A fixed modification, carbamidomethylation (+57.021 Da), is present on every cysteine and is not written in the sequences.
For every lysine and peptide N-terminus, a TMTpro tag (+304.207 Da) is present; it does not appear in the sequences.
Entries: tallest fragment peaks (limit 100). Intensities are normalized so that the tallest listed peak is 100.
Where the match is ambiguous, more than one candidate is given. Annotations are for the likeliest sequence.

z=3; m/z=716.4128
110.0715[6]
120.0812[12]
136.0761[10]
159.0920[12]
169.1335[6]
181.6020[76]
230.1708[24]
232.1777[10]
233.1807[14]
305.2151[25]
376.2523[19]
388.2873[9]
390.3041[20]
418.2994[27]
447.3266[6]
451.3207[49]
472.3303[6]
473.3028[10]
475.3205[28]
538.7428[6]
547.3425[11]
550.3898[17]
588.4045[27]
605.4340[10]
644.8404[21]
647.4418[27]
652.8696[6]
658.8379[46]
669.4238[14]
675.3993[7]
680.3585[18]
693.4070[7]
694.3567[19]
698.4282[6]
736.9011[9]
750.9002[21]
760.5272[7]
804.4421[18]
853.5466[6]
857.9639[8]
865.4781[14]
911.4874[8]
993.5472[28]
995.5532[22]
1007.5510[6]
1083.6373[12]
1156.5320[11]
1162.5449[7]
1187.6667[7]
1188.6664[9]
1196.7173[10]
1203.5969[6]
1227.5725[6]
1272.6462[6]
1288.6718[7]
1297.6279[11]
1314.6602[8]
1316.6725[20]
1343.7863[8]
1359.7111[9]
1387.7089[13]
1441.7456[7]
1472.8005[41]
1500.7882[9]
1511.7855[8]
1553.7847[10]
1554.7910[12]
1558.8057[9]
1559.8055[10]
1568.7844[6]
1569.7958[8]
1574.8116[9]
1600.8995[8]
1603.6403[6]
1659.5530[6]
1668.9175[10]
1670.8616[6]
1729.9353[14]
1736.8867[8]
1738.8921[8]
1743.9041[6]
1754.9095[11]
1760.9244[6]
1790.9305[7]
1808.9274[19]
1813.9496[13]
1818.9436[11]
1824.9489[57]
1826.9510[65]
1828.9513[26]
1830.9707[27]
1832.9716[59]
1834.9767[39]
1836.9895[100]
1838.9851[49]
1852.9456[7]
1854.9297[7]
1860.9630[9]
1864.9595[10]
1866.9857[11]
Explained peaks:
y1 451.32
y2 550.39
y3 647.44
y4 760.53
y7 1083.64
y8 1196.72
y9 1343.79
y11 1600.90
y12 1729.94
y12(2+) 865.48
b1 418.30
b2 547.34
b3 675.40
b4 804.44
b8 1316.67
b9 1387.71
b10 1500.79
a1 390.30
a8 1288.67
a9 1359.71
a10 1472.80
F immonium 120.08
intact tag 305.22
Top candidate: IEQEFLTEALPVK with a sodium ion in place of a proton (+21.982 Da) (unlocalised) (0.90)
Protein: Ribonucleoside-diphosphate reductase subunit M2 (Rrm2, P11157)
Residues: 300-312
Protein's organism: Mus musculus

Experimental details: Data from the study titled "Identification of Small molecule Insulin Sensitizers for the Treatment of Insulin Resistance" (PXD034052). Sample origin: Mus musculus. Experimental condition: multiplex: pooled TMTpro-16plex channels of mixed experimental conditions. Proteolysis: trypsin. The mass spectrometer used was Orbitrap Eclipse, with HCD as the fragmentation method.